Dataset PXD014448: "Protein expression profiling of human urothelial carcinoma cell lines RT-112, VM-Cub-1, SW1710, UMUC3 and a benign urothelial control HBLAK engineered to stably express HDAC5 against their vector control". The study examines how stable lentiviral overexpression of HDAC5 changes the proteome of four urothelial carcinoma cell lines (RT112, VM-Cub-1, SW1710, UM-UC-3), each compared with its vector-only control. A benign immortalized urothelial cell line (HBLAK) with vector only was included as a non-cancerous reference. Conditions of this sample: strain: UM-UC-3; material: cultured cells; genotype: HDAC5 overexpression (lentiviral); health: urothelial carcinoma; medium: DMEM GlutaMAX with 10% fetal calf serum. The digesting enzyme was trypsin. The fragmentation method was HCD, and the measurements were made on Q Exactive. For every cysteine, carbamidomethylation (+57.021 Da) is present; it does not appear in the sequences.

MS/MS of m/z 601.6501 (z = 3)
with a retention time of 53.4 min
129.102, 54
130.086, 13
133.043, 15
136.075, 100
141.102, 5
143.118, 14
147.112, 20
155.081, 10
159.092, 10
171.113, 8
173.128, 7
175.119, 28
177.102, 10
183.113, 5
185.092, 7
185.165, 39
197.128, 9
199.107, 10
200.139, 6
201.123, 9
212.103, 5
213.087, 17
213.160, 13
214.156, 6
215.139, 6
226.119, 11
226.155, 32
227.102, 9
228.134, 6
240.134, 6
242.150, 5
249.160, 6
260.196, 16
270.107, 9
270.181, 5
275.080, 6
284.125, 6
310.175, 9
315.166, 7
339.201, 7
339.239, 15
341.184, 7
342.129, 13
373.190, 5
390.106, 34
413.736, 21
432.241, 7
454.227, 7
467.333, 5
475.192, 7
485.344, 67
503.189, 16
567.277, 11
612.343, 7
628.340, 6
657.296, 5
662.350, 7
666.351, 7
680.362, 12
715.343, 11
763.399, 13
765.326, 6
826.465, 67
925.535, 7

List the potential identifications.
VLCGGDIYVPEDPKLK (prob. 99%)

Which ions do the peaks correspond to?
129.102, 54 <y1-H2O+>
130.086, 13 <y1-NH3+>
133.043, 15 <imm. C(cam)>
136.075, 100 <imm. Y>
141.102, 5 <?>
143.118, 14 <?>
147.112, 20 <y1+>
155.081, 10 <?>
159.092, 10 <?>
171.113, 8 <?>
173.128, 7 <?>
175.119, 28 <?>
177.102, 10 <?>
183.113, 5 <?>
185.092, 7 <internal-DP-CO>
185.165, 39 <a2+>
197.128, 9 <internal-VP>
199.107, 10 <internal-PE-CO>
200.139, 6 <?>
201.123, 9 <?>
212.103, 5 <?>
213.087, 17 <internal-DP>
213.160, 13 <b2+>
214.156, 6 <?>
215.139, 6 <?>
226.119, 11 <?>
226.155, 32 <internal-PK>
227.102, 9 <internal-PE>
228.134, 6 <?>
240.134, 6 <?>
242.150, 5 <?>
249.160, 6 <?>
260.196, 16 <y2+>
270.107, 9 <?>
270.181, 5 <?>
275.080, 6 <internal-CGG>
284.125, 6 <?>
310.175, 9 <?>
315.166, 7 <?>
339.201, 7 <?>
339.239, 15 <internal-PKL>
341.184, 7 <internal-DPK>
342.129, 13 <internal-PED>
373.190, 5 <b3+>
390.106, 34 <internal-CGGD>
413.736, 21 <y7++>
432.241, 7 <?>
454.227, 7 <?>
467.333, 5 <y4-H2O+>
475.192, 7 <?>
485.344, 67 <y4+>
503.189, 16 <?>
567.277, 11 <internal-PEDPK>
612.343, 7 <?>
628.340, 6 <?>
657.296, 5 <?>
662.350, 7 <?>
666.351, 7 <?>
680.362, 12 <internal-PEDPKL>
715.343, 11 <b7+>
763.399, 13 <?>
765.326, 6 <?>
826.465, 67 <y7+>
925.535, 7 <y8+>

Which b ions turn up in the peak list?
b2, b3 and b7.

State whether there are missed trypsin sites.
The enzyme failed to cut after K14, giving a count of 1.

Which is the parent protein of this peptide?
4-trimethylaminobutyraldehyde dehydrogenase (ALDH9A1, P49189), residues 353 to 368.

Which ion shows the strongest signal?
The identity of the m/z 136.075 peak is imm. Y: the immonium ion of tyrosine.